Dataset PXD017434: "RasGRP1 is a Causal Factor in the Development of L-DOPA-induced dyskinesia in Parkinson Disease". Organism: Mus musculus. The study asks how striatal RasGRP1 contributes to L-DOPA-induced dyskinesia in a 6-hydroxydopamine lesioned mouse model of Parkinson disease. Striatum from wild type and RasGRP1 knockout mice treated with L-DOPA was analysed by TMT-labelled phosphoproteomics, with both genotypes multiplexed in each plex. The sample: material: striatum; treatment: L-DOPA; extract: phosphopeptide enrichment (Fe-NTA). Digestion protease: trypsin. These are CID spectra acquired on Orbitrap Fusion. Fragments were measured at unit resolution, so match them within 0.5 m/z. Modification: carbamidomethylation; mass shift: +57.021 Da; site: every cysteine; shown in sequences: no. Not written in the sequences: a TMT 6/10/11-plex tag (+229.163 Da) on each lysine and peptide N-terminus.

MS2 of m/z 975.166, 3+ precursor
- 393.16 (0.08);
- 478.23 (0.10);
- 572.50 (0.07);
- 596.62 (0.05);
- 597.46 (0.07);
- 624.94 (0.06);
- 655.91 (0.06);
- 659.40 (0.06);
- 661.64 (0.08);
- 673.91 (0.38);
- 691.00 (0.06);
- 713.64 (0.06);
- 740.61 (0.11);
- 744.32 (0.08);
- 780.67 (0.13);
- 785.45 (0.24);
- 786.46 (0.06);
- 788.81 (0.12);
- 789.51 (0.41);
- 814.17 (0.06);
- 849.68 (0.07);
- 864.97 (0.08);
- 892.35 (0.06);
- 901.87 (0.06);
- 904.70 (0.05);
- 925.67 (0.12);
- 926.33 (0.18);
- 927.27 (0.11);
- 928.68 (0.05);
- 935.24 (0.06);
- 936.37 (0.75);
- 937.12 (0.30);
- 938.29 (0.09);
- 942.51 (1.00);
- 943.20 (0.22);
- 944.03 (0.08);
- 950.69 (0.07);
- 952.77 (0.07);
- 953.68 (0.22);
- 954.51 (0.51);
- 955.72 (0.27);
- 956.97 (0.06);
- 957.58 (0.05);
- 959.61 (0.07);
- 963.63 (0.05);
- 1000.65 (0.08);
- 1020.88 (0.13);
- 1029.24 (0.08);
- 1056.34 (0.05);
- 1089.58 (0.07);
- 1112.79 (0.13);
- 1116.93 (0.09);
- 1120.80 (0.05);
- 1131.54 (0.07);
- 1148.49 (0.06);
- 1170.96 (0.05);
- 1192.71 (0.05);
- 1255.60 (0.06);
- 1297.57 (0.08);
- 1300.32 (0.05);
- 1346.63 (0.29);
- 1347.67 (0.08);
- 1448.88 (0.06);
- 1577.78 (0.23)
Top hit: EKS(ph)PPDQSAVPNT(ph)PPSTPVK
Probability: 0.50
Also possible: EKS(ph)PPDQSAVPNTPPST(ph)PVK [0.20]; EKSPPDQS(ph)AVPNT(ph)PPSTPVK [0.15]; EKSPPDQS(ph)AVPNTPPST(ph)PVK [0.05]
These differ only in where the modification sits.
Species: Mus musculus
Fragment matches under the best match:
393.16 b3-H3PO4++
478.23 y7++
572.50 y3
624.94 y10-H3PO4++
673.91 y10++
691.00 b9-H3PO4++
740.61 b10-H3PO4++
785.45 b3-H3PO4
786.46 b3-H3PO4 isotope
788.81 b11-H3PO4++
789.51 b10++
936.37 b13-H3PO4++
942.51 prec-H3PO4+++
954.51 y7
1020.88 y17++
1116.93 b16-H2O++
1192.71 b6
1346.63 y10
1577.78 b10